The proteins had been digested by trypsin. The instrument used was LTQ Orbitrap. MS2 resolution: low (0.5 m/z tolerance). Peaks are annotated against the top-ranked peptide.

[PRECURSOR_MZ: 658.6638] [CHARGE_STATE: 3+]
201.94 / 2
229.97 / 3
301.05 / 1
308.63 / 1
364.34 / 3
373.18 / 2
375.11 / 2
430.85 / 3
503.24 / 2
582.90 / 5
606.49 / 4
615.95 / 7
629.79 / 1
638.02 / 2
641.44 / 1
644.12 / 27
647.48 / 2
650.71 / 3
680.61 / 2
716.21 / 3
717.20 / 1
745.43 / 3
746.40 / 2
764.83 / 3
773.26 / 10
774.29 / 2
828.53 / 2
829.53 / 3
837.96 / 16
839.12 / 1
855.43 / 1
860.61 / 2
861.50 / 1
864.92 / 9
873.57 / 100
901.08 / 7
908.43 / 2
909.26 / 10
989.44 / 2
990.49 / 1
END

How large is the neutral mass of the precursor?
Take the m/z, subtract 1.00728, multiply what remains by 3, and you get 1972.970 Da.

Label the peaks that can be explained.
375.11,y3+ +AER
503.24,y4+ +K
745.43,y6+ +EL
430.85,y7++ +D
989.44,y8+ +E
615.95,y10++ +KI
773.26,y13++ +NAE
229.97,b2+ +(cam)-TA
201.94,a2+
746.40,y6+ M+1
990.49,y8+ M+1

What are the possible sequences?
(cam)-TAAENAEKIEDELKAER (confidence 85%) or another sequence or form (confidence 15%)

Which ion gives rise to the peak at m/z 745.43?
m/z 745.43 is identified as y6+, representing the last 6 residues (ELKAER), charge 1+.